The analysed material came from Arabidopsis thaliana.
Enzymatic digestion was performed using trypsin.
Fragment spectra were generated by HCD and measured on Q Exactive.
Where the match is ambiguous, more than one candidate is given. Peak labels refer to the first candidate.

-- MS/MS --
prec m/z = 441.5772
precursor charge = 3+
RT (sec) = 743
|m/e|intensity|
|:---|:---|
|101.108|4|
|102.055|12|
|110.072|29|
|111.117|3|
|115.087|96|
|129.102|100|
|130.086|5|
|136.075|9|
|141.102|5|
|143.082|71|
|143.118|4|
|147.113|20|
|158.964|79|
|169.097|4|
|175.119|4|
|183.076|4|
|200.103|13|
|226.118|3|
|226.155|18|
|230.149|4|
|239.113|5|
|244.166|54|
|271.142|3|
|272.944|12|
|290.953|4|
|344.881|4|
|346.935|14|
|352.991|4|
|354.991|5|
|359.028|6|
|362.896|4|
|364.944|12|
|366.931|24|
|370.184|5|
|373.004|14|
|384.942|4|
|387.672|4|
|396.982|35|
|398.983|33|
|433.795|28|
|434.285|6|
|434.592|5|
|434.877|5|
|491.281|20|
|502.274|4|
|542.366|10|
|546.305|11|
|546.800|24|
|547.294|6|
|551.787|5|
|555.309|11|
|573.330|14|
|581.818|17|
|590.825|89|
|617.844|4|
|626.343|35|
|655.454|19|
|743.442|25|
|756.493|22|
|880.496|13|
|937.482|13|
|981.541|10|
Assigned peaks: {"147.113": "y1", "244.166": "y2", "573.330": "y5", "743.442": "y7", "880.496": "y8", "981.541": "y9", "491.281": "y9^2", "555.309": "y10^2", "590.825": "y11^2", "626.343": "y12^2", "143.082": "b2", "129.102": "y1-H2O", "130.086": "y1-NH3", "226.155": "y2-H2O", "546.305": "y10-H2O^2", "546.800": "y10-NH3^2", "581.818": "y11-H2O^2", "115.087": "a2", "200.103": "int AQ", "239.113": "int TH", "271.142": "int AAQ", "101.108": "immonium K", "110.072": "immonium H"}
Suggested sequence: AAAQTHGISNKPK
Reliability: almost certain
Modified residues: none
Chemical formula: C56H95N19O18
Precursor error: -0.4 ppm
Intensity explained: 61%
Organism: Arabidopsis thaliana
Observed mass: 1321.710 Da
Order taken from the database: G7-I8, S9-K11